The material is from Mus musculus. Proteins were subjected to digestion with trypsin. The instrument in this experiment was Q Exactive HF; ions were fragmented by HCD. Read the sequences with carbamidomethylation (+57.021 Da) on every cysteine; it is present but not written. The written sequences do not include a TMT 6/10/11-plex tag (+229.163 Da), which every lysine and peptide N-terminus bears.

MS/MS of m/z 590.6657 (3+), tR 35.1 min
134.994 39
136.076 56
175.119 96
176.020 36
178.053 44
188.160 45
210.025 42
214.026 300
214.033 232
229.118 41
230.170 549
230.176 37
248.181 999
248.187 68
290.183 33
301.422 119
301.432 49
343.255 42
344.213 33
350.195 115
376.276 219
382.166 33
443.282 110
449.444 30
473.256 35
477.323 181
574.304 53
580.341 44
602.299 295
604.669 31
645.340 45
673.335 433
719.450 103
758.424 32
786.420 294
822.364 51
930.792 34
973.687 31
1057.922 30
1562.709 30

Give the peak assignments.
y(1) 376.276, y(2) 477.323, y(4) 719.450, b(2) 473.256, b(3) 602.299, b(4) 673.335, b(5) 786.420, a(3) 574.304, a(4) 645.340, a(5) 758.424, intact tag 230.170

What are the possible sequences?
1) ENEALHQELTK, near certain

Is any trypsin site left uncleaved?
No missed sites.

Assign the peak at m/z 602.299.
The identity of the m/z 602.299 peak is b(3): the first 3 residues (ENE), charge 1+.

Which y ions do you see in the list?
y1, y2 and y4.

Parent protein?
Centrosomal protein of 89 kDa (Cep89, Q9CZX2), residues 404 to 414.